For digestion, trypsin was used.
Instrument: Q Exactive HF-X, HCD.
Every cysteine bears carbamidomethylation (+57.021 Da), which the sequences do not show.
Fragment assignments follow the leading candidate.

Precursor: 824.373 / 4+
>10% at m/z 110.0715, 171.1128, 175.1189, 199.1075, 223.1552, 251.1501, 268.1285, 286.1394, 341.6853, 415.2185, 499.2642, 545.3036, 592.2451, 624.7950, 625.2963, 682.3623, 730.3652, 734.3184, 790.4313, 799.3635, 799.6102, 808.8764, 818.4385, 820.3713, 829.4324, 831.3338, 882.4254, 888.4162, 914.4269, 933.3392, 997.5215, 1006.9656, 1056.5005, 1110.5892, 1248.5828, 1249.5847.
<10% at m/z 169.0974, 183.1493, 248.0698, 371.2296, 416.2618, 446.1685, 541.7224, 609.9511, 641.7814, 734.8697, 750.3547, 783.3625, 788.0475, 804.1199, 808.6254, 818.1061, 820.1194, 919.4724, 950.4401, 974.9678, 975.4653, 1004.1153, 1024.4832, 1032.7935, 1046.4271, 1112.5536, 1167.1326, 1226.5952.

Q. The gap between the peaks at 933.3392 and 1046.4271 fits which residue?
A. The peaks are 113.0879 apart, matching leucine or isoleucine (L/I) with residue mass 113.0841.

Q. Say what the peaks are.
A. 110.0715 immonium H, 169.0974 int. PA, 171.1128 a2, 175.1189 y1, 199.1075 b2, 223.1552 int. IH-CO, 248.0698 int. SC, 251.1501 int. IH, 268.1285 b3-H2O, 286.1394 b3, 341.6853 y5++, 415.2185 y6++, 416.2618 y3, 446.1685 b4, 499.2642 y8++, 545.3036 y4, 592.2451 b10++, 609.9511 y14+++, 641.7814 b11++, 682.3623 y5, 734.3184 b13++, 734.8697 y11++, 750.3547 y18+++, 788.0475 y19+++, 820.1194 precursor-NH3++++, 820.3713 precursor-NH3++++ 13C, 829.4324 y6, 831.3338 int. PM[Oxidation]DK[GG]ND, 882.4254 y14-CH4SO++, 888.4162 y22+++, 914.4269 y14++, 933.3392 b8, 950.4401 y23+++, 974.9678 y16-CH4SO++, 975.4653 y16-CH4SO++ 13C, 997.5215 y8, 1006.9656 y16++, 1032.7935 y25+++, 1046.4271 b9, 1056.5005 y17++, 1112.5536 y9, 1226.5952 y10

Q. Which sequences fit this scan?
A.
#1 TPSCWGEDIHVGQPM[Oxidation]DK[GG]NDPAFHELQR (0.99)

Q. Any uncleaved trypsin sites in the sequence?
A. Missed cleavages: none.

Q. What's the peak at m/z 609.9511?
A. The ion y14+++ gives the peak at m/z 609.9511; it corresponds to the last 14 residues (PMDKNDPAFHELQR), charge 3+.

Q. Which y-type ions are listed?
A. y1, y3, y4, y5, y6, y8, y9, y10, y11, y14, y16, y17, y18, y19, y22, y23 and y25.